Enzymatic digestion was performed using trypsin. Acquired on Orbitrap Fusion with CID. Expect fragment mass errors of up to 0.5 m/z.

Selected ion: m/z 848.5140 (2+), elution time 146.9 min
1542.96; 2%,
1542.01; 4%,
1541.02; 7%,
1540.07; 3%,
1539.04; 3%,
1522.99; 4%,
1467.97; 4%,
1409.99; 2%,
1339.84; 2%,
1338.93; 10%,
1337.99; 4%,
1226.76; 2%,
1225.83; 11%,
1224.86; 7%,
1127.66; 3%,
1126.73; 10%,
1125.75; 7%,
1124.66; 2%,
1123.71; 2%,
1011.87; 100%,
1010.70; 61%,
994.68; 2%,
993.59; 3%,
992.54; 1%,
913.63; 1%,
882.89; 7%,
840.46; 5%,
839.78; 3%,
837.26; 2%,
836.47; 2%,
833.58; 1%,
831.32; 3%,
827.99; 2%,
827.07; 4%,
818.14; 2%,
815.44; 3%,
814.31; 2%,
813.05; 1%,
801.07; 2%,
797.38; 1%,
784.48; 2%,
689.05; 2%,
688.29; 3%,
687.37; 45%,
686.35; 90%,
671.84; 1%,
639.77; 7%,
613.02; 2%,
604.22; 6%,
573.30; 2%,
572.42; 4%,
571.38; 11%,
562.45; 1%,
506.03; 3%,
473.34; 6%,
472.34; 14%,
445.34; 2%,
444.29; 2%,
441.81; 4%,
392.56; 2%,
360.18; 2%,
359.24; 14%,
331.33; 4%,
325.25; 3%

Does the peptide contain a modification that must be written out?
Yes, list a TMT 6/10/11-plex tag on the N-terminus.

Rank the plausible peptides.
1. [+229.1629]-EIVDPVQLTAILR	99%

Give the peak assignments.
331.33 = a1, 359.24 = b1, 360.18 = b1 isotope, 444.29 = a2, 472.34 = y4 or b2, 506.03 = y9++, 571.38 = b3, 572.42 = b3 isotope, 686.35 = b4 or y6, 839.78 = precursor-H2O++, 1010.70 = y9, 1123.71 = b8, 1124.66 = b8 isotope, 1125.75 = y10, 1337.99 = y12

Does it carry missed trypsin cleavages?
There are none.

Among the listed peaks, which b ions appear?
b1, b3 and b8.